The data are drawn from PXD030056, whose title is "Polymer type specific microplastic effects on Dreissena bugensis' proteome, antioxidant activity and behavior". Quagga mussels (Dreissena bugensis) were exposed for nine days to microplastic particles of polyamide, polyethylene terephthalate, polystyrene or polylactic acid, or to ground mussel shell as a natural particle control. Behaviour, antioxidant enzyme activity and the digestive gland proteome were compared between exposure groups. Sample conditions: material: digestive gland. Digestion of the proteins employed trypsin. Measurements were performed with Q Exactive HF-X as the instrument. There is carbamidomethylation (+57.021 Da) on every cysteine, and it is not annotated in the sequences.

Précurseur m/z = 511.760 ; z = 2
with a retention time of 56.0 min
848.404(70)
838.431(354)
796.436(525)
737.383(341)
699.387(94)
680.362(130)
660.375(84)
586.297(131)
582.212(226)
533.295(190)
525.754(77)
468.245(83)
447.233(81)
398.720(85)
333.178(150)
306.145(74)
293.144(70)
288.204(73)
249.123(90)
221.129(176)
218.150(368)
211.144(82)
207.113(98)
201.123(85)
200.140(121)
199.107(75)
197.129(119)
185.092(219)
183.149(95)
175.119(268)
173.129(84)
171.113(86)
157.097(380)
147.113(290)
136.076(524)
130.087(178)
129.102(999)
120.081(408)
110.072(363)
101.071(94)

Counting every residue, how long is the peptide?
The peptide is 10 residues long.

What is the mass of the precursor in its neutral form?
The calculation (m/z − 1.00728) × 2 returns 1021.505 Da.

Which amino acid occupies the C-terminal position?
Residue: lysine (K).

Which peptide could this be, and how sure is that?
* SPTGFTVDAK: 0.99

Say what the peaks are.
F immonium at 120.081 | y1-18 at 129.102 | y1-17 at 130.087 | y1 at 147.113 | a2 at 157.097 | b2 at 185.092 | y2-18 at 200.140 | y2-17 at 201.123 | y2 at 218.150 | int TGF at 306.145 | y3 at 333.178 | y9^2 at 468.245 | y5 at 533.295 | y6 at 680.362 | y7 at 737.383 | y8 at 838.431

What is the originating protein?
Uncharacterized protein (DPMN_118122, A0A9D4JN80, Dreissena polymorpha), residues 2503 to 2512.